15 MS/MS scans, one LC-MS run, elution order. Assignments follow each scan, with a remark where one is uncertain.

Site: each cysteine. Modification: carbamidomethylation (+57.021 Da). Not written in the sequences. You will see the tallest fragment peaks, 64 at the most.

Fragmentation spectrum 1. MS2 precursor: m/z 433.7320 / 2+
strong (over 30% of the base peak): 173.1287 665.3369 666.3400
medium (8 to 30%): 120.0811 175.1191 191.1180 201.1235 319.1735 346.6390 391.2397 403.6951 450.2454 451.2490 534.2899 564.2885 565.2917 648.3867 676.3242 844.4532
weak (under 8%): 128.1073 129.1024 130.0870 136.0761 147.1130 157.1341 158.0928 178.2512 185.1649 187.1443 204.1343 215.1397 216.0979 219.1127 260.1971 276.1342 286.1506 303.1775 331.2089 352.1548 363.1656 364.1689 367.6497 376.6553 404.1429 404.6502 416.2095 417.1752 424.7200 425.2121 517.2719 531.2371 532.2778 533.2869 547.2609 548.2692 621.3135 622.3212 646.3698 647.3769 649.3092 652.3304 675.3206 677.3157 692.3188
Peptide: SLTNFQR via the M+1 peak
Conf.: 98%
Chemical formula: C37H60N12O12; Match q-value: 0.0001
Identified fragments: 120.0811 [imm(F)]; 158.0928 [y1-NH3]; 173.1287 [a2]; 175.1191 [y1]; 201.1235 [b2]; 286.1506 [y2-NH3]; 303.1775 [y2]; 363.1656 [internal TNF]; 416.2095 [b4]; 424.7200 [parent-NH3²⁺]; 450.2454 [y3]; 547.2609 [y4-NH3]; 548.2692 [y4-NH3 13C]; 564.2885 [y4]; 565.2917 [y4 13C]; 665.3369 [y5]; 666.3400 [y5 13C]

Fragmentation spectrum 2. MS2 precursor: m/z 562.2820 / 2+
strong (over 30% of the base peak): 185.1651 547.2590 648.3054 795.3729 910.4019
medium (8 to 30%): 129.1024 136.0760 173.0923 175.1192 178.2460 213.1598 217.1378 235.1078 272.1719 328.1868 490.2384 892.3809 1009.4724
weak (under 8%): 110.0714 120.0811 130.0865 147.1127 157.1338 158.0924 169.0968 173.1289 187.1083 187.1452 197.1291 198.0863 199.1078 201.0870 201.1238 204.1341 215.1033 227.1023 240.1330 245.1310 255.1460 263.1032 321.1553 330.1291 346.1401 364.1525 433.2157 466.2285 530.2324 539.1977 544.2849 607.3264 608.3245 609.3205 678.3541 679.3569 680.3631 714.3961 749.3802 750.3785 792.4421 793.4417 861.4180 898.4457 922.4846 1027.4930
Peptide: IVDFTGGGGGSR via the M+1 peak
Conf.: 99%
Chemical formula: C47H75N15O17; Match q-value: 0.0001; Organism: Neomoorella thermoacetica
Identified fragments: 120.0811 [imm(F)]; 158.0924 [y1-NH3]; 175.1192 [y1]; 185.1651 [a2]; 187.1083 [internal VD-CO]; 213.1598 [b2]; 215.1033 [internal VD]; 235.1078 [internal DF-CO]; 263.1032 [internal DF]; 328.1868 [b3]; 346.1401 [internal DFT-H2O]; 364.1525 [internal DFT]; 433.2157 [y5]; 490.2384 [y6]; 530.2324 [y7-NH3]; 547.2590 [y7]; 648.3054 [y8]; 795.3729 [y9]; 861.4180 [b10]; 910.4019 [y10]; 1009.4724 [y11]

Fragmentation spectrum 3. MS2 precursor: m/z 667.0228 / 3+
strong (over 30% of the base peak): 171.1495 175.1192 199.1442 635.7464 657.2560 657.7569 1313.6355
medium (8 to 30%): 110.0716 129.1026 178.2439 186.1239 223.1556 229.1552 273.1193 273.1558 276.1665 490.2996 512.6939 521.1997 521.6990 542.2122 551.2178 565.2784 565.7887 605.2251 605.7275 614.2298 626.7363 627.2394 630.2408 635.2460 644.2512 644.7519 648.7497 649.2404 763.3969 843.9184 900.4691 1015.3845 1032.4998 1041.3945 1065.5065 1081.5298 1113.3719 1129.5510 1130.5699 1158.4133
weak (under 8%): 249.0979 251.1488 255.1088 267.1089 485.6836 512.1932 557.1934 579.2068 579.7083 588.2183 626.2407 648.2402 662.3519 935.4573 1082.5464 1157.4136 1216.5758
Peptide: VVITSGKPSPPGDTGDTLTR via the M+1 peak
Conf.: 99%
Chemical formula: C85H144N24O31; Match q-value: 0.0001; Organism: Moorella thermoacetica
Identified fragments: 171.1495 [a2]; 175.1192 [y1]; 186.1239 [y3-H2O²⁺]; 199.1442 [b2]; 273.1558 [internal SGK]; 276.1665 [y2]; 490.2996 [y4]; 565.2784 [y11²⁺]; 662.3519 [y6]; 763.3969 [y7]; 843.9184 [y17²⁺]; 900.4691 [y18²⁺]; 1032.4998 [y10]; 1129.5510 [y11]; 1216.5758 [y12]; 1313.6355 [y13]

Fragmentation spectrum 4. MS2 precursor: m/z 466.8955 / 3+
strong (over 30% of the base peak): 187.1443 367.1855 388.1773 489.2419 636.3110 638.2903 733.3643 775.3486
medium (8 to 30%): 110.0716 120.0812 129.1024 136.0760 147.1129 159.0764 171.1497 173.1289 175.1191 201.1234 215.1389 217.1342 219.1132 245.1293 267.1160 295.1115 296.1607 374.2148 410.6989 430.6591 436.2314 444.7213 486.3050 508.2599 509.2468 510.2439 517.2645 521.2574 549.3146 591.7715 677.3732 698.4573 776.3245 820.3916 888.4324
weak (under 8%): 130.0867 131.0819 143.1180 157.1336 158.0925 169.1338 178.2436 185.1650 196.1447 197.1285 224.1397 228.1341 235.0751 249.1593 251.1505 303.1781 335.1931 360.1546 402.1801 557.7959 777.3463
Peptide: TLYMIHENYGR via the M+2 peak
Conf.: 99%
Chemical formula: C62H93N17O18S; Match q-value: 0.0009
Identified fragments: 110.0716 [imm(H)]; 136.0760 [imm(Y)]; 158.0925 [y1-NH3]; 175.1191 [y1]; 187.1443 [a2]; 197.1285 [b2-H2O]; 215.1389 [b2]; 388.1773 [y6²⁺]; 444.7213 [b7²⁺]; 509.2468 [b4]; 510.2439 [y8²⁺]; 591.7715 [y9²⁺]; 638.2903 [y5]; 775.3486 [y6]; 888.4324 [b7]

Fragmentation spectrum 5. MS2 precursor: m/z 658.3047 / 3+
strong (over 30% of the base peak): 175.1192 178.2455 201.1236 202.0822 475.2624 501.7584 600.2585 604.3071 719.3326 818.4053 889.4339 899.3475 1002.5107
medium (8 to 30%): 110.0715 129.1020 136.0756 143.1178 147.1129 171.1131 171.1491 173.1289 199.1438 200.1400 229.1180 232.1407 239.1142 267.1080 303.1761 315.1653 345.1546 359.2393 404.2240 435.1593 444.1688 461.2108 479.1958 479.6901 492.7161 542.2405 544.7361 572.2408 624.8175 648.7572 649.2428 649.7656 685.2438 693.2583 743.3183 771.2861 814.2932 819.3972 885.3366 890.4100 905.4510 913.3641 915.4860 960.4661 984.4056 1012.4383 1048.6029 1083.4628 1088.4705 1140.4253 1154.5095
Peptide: VVADHCCGLAAVDEATAGR via the M+1 peak
Conf.: 99%
Chemical formula: C79H130N26O29S2; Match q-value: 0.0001
Identified fragments: 110.0715 [imm(H)]; 171.1491 [a2]; 175.1192 [y1]; 199.1438 [b2]; 232.1407 [y2]; 303.1761 [y3]; 404.2240 [y4]; 475.2624 [y5]; 542.2405 [b10²⁺]; 604.3071 [y6]; 719.3326 [y7]; 818.4053 [y8]; 889.4339 [y9]; 890.4100 [b18-H2O²⁺]; 899.3475 [b8]; 960.4661 [y10]; 1012.4383 [b9]; 1083.4628 [b10]; 1154.5095 [b11]

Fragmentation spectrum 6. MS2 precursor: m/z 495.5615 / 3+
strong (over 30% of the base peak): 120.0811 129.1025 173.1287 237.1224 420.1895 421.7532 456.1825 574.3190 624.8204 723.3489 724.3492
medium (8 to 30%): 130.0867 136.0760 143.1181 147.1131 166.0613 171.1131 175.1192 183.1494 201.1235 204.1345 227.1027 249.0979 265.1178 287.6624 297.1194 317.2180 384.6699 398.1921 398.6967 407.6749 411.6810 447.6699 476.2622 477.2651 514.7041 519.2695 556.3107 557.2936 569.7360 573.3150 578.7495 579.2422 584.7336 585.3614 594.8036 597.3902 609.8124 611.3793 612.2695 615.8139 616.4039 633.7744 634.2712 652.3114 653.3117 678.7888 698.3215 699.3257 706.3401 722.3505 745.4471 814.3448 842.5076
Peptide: SIQPGQFDQEIGK with a calcium ion in place of two protons (+37.947 Da) (unlocalised)
Conf.: 90%
Organism: Moorella thermoacetica
Identified fragments: 120.0811 [imm(F)]; 129.1025 [y1-H2O]; 130.0867 [y1-NH3]; 147.1131 [y1]; 173.1287 [a2]; 201.1235 [b2]; 204.1345 [y2]; 287.6624 [y5²⁺]; 317.2180 [y3]; 556.3107 [y5-H2O]; 557.2936 [y5-NH3]; 574.3190 [y5]; 578.7495 [y10²⁺]; 633.7744 [y11-H2O²⁺]; 634.2712 [y11-NH3²⁺]; 699.3257 [y12²⁺]

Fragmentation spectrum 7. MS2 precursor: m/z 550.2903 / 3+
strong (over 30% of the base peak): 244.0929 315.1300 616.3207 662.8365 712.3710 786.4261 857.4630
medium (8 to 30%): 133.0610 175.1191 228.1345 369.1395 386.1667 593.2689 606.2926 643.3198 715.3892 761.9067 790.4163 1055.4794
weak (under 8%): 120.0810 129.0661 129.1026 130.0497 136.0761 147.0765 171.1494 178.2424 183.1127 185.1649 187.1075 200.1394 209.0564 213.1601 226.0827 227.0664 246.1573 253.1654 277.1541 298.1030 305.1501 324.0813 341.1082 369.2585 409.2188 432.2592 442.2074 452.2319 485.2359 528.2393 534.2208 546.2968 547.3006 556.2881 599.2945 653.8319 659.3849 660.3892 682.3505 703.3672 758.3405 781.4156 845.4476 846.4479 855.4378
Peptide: RGESYPLGENISIGR via the M+1 peak
Conf.: 45%
Lower-ranked matches: anything else (55%)
Identified fragments: 136.0761 [imm(Y)]; 175.1191 [y1]; 432.2592 [y4]; 593.2689 [b5]; 643.3198 [b12-H2O²⁺]; 659.3849 [y6]; 660.3892 [y6 13C]; 845.4476 [y8]; 846.4479 [y8 13C]

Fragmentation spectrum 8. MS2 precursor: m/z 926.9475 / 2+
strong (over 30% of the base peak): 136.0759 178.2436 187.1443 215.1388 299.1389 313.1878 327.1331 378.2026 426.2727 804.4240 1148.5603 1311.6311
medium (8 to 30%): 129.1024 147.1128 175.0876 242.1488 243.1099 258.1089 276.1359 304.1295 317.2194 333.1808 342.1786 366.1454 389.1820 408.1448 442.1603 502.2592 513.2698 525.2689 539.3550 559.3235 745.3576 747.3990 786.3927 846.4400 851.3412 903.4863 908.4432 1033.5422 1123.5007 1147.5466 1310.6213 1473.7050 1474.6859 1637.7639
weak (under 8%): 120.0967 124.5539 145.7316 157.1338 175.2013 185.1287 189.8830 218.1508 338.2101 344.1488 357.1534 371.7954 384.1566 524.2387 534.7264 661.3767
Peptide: TLYYYDEVGSTNQVAK via the M+2 peak
Conf.: 99%
Chemical formula: C83H123N19O29; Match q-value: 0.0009
Identified fragments: 129.1024 [y1-H2O]; 136.0759 [imm(Y)]; 147.1128 [y1]; 187.1443 [a2]; 215.1388 [b2]; 218.1508 [y2]; 243.1099 [internal NQ]; 299.1389 [internal YY-CO]; 317.2194 [y3]; 327.1331 [internal YY]; 342.1786 [internal NQV]; 378.2026 [b3]; 442.1603 [internal YYD]; 559.3235 [y5]; 747.3990 [y7]; 804.4240 [y8]; 903.4863 [y9]; 1147.5466 [y11]; 1310.6213 [y12]; 1311.6311 [y12 13C]; 1473.7050 [y13]

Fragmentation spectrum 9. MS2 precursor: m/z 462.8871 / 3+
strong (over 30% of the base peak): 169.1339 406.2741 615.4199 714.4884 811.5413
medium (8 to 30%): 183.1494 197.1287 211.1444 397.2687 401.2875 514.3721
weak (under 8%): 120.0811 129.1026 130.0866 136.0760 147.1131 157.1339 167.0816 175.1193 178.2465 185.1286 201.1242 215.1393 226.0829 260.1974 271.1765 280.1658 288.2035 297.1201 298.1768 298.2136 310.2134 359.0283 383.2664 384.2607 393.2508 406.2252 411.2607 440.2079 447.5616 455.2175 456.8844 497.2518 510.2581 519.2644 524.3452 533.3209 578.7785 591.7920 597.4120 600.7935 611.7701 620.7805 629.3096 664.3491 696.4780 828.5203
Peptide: EGYPEVALTLEK with a calcium ion in place of two protons (+37.947 Da); the site is not settled
Conf.: 35%
Lower-ranked matches: anything else (65%)
Identified fragments: 129.1026 [y1-H2O]; 130.0866 [y1-NH3]; 136.0760 [imm(Y)]; 147.1131 [y1]; 456.8844 [parent-H2O³⁺]; 510.2581 [y9-H2O²⁺]; 519.2644 [y9²⁺]; 591.7920 [y10-H2O²⁺]; 600.7935 [y10²⁺]; 620.7805 [y11-NH3²⁺]; 629.3096 [y11²⁺]

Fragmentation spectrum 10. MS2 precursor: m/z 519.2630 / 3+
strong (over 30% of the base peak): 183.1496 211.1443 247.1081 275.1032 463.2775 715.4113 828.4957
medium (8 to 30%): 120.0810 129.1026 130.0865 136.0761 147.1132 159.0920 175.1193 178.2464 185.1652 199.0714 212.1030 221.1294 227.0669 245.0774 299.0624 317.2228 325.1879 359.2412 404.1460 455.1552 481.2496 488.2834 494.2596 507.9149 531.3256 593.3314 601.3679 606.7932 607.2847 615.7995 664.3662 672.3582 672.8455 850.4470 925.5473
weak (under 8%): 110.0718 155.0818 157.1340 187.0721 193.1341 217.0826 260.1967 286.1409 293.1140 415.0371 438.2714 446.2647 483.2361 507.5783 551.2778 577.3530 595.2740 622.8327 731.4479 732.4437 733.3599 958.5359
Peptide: NPLENHWAFEGLK via the M+1 peak
Conf.: 99%
Chemical formula: C72H103N19O20; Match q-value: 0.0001
Identified fragments: 110.0718 [imm(H)]; 120.0810 [imm(F)]; 129.1026 [y1-H2O]; 130.0865 [y1-NH3]; 147.1132 [y1]; 159.0920 [imm(W)]; 212.1030 [b2]; 260.1967 [y2]; 317.2228 [y3]; 325.1879 [b3]; 446.2647 [y4]; 494.2596 [y8²⁺]; 551.2778 [y9²⁺]; 593.3314 [y5]; 606.7932 [y10-H2O²⁺]; 607.2847 [y10-NH3²⁺]; 615.7995 [y10²⁺]; 664.3662 [y6]; 850.4470 [y7]

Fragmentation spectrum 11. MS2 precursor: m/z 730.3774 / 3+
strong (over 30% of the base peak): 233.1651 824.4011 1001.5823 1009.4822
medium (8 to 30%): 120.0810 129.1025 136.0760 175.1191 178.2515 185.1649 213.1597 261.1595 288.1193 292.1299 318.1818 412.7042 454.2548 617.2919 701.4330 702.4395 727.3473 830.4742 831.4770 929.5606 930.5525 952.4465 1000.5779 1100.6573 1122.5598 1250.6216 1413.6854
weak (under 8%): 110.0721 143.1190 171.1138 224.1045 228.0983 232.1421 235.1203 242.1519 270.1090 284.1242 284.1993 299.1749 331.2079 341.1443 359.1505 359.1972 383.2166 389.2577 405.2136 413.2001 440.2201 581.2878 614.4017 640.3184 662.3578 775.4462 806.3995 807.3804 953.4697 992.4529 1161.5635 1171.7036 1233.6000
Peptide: LFGVSSAIYQIGQPSGEAHAR via the M+1 peak
Conf.: 99%
Chemical formula: C97H150N28O30; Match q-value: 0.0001; Organism: Moorella thermoacetica
Identified fragments: 110.0721 [imm(H)]; 120.0810 [imm(F)]; 136.0760 [imm(Y)]; 143.1190 [internal IG-CO]; 171.1138 [internal IG]; 175.1191 [y1]; 233.1651 [a2]; 242.1519 [internal QI]; 261.1595 [b2]; 292.1299 [internal YQ]; 318.1818 [b3]; 383.2166 [y3]; 405.2136 [internal IYQ]; 412.7042 [y8²⁺]; 454.2548 [y4]; 640.3184 [y6]; 662.3578 [b7]; 727.3473 [y7]; 806.3995 [y8-H2O]; 807.3804 [y8-NH3]; 824.4011 [y8]; 992.4529 [y10-NH3]; 1009.4822 [y10]; 1122.5598 [y11]; 1233.6000 [y12-NH3]; 1250.6216 [y12]; 1413.6854 [y13]

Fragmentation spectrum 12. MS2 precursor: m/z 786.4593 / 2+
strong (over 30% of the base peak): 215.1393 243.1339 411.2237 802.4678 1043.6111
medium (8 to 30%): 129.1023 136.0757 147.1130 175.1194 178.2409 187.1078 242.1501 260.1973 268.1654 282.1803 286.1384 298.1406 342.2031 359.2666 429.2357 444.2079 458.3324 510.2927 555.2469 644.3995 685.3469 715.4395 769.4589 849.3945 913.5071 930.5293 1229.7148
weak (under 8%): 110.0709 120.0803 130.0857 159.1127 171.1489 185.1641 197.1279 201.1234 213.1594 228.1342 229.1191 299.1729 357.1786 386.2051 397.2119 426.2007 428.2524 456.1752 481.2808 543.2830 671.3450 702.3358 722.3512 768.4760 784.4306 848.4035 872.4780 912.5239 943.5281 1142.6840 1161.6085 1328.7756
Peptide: LEVSVLQSAGEVVLK via the M+1 peak
Conf.: 99%
Chemical formula: C70H123N17O23; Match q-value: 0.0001
Identified fragments: 129.1023 [y1-H2O]; 130.0857 [y1-NH3]; 147.1130 [y1]; 159.1127 [internal VS-CO]; 185.1641 [internal VL-CO]; 187.1078 [internal VS]; 201.1234 [internal EV-CO]; 213.1594 [internal VL]; 215.1393 [a2]; 229.1191 [internal EV]; 242.1501 [internal LQ]; 243.1339 [b2]; 260.1973 [y2]; 286.1384 [internal GEV]; 342.2031 [b3]; 357.1786 [internal AGEV]; 359.2666 [y3]; 411.2237 [b4-H2O]; 428.2524 [internal SVLQ]; 429.2357 [b4]; 458.3324 [y4]; 510.2927 [b5-H2O]; 644.3995 [y6]; 715.4395 [y7]; 802.4678 [y8]; 912.5239 [y9-H2O]; 913.5071 [y9-NH3]; 930.5293 [y9]; 1043.6111 [y10]; 1142.6840 [y11]; 1229.7148 [y12]; 1328.7756 [y13]

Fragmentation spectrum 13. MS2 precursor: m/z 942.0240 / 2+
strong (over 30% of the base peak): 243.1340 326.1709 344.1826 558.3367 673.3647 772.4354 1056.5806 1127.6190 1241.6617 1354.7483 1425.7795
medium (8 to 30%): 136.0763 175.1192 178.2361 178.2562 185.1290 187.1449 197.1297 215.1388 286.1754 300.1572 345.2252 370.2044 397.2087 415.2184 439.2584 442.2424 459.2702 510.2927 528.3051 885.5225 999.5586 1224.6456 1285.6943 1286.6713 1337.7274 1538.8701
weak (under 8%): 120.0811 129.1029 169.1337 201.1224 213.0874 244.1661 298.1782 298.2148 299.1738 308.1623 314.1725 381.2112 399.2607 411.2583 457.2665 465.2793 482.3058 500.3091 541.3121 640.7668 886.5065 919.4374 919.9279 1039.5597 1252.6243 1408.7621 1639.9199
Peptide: LETLALNAGNIVDVNGLR via the M+1 peak
Conf.: 99%
Chemical formula: C81H140N24O27; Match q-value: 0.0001; Organism: Moorella thermoacetica
Identified fragments: 175.1192 [y1]; 185.1290 [internal LA]; 215.1388 [a2]; 243.1340 [b2]; 286.1754 [internal TLA]; 298.2148 [internal LAL]; 299.1738 [internal ALN]; 314.1725 [internal VDV]; 326.1709 [b3-H2O]; 344.1826 [b3]; 345.2252 [y3]; 399.2607 [internal TLAL]; 415.2184 [internal ETLA]; 439.2584 [b4-H2O]; 442.2424 [y4-NH3]; 457.2665 [b4]; 459.2702 [y4]; 500.3091 [a5]; 510.2927 [b5-H2O]; 528.3051 [b5]; 541.3121 [y5-NH3]; 558.3367 [y5]; 673.3647 [y6]; 772.4354 [y7]; 885.5225 [y8]; 999.5586 [y9]; 1039.5597 [y10-NH3]; 1056.5806 [y10]; 1127.6190 [y11]; 1224.6456 [y12-NH3]; 1241.6617 [y12]; 1337.7274 [y13-NH3]; 1354.7483 [y13]; 1408.7621 [y14-NH3]; 1425.7795 [y14]; 1538.8701 [y15]; 1639.9199 [y16]

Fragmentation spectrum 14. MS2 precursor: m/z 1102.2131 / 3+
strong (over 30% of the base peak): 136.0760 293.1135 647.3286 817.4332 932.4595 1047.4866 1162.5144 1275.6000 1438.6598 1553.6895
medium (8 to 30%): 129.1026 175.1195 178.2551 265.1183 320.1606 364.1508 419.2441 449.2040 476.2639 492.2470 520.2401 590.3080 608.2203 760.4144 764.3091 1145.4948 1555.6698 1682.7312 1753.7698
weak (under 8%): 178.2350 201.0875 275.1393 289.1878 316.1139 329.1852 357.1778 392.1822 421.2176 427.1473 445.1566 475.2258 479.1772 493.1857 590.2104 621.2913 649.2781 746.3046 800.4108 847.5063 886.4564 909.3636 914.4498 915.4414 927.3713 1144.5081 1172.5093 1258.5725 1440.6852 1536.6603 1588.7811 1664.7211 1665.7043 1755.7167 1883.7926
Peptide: LSVSYVDHNTLQTGFENADDHLFLQGIAAK via the M+1 peak
Conf.: 30%
Lower-ranked matches: LSVSYVDHN[+0.9840]TLQTGFENADDHLFLQGIAAK (10%); LSVSYVDHNTLQTGFEN[+0.9840]ADDHLFLQGIAAK (5%); anything else (55%)
The 1 Da shift has two readings: isotope or deamidation.
Identified fragments (first sequence): 129.1026 [y1-H2O]; 136.0760 [imm(Y)]; 289.1878 [y3]; 847.5063 [y8]; 914.4498 [y17-H2O²⁺]; 1172.5093 [b21²⁺]; 1440.6852 [b13-H2O]

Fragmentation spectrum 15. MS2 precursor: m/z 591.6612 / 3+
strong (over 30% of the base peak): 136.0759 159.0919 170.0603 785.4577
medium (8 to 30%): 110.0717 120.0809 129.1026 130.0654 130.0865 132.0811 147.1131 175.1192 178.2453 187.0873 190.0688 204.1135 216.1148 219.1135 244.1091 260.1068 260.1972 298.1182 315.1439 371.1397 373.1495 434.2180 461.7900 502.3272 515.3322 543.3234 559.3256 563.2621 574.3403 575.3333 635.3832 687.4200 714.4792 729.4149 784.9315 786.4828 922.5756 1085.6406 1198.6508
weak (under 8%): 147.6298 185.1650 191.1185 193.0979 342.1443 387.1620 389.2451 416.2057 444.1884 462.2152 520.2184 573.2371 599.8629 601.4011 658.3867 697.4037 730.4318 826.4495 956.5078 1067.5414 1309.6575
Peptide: WQGMALYHALVLELK via the M+1 peak
Conf.: 99%
Chemical formula: C84H130N20O20S; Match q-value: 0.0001; Organism: Moorella thermoacetica
Identified fragments: 110.0717 [imm(H)]; 129.1026 [y1-H2O]; 130.0865 [y1-NH3]; 136.0759 [imm(Y)]; 147.1131 [y1]; 159.0919 [imm(W)]; 260.1068 [internal GMA]; 260.1972 [y2]; 298.1182 [b2-NH3]; 315.1439 [b2]; 389.2451 [y3]; 461.7900 [y8²⁺]; 502.3272 [y4]; 543.3234 [y9²⁺]; 599.8629 [y10²⁺]; 601.4011 [y5]; 635.3832 [y11²⁺]; 714.4792 [y6]; 729.4149 [y13²⁺]; 784.9315 [y14-NH3²⁺]; 922.5756 [y8]; 1085.6406 [y9]

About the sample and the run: The sample is from Moorella thermoacetica ATCC 39073. Experimental condition: strain: ATCC 39073. Peptides were produced with trypsin as the protease. The fragmentation method was HCD, and the measurements were made on Orbitrap Fusion Lumos.